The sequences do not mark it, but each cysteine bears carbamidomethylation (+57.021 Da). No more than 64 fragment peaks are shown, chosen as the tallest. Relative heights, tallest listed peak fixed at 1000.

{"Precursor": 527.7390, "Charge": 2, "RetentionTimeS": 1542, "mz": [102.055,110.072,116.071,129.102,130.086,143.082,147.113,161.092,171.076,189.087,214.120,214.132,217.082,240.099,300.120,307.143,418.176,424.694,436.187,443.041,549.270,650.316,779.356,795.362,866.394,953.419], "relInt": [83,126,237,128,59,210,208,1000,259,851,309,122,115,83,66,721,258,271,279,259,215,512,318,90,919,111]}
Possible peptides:
  TSSETLECK [0.99]
Intensity explained: 81% | Cleavages seen: 8 of 8 | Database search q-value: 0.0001 | Protein's organism: Mus musculus
Marked peaks: 102.055 imm. E; 129.102 y1-H2O; 130.086 y1-NH3; 147.113 y1; 161.092 a2; 171.076 b2-H2O; 189.087 b2; 217.082 int(SE); 307.143 y2; 418.176 y3-H2O; 424.694 y7-H2O++; 436.187 y3; 549.270 y4; 650.316 y5; 779.356 y6; 866.394 y7; 953.419 y8

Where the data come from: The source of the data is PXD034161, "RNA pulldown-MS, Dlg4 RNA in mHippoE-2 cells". In terms of species, the sample is from Mus musculus. Recorded for this sample: strain: mHippoE-2; material: hippocampal cell line lysate; extract: RNA pulldown, streptavidin-agarose, biotin elution. Enzymatic digestion was performed using trypsin. These spectra were measured on Q Exactive HF.